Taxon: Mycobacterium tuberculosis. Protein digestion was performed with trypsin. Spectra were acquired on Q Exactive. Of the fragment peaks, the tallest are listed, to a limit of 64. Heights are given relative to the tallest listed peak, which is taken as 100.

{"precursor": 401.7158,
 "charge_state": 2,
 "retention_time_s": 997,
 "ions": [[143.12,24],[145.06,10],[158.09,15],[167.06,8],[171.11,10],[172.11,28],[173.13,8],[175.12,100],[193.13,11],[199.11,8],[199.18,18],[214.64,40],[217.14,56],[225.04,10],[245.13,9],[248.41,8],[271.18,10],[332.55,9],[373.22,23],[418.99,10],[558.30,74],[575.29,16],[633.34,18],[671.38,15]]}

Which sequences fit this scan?
- MLGQPTR | 95%

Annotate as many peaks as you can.
175.12 is y1, 373.22 is y3, 558.30 is y5, 671.38 is y6, 245.13 is b2, 158.09 is y1-NH3, 217.14 is a2, 143.12 is int LG-CO, 171.11 is int LG, 199.11 is int PT

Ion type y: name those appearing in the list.
y1, y3, y5 and y6.

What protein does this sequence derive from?
Deoxyribose-phosphate aldolase (deoC, P9WP03), residues 1 to 7.

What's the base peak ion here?
m/z 175.12 corresponds to y1, i.e. the last residue (R), charge 1+.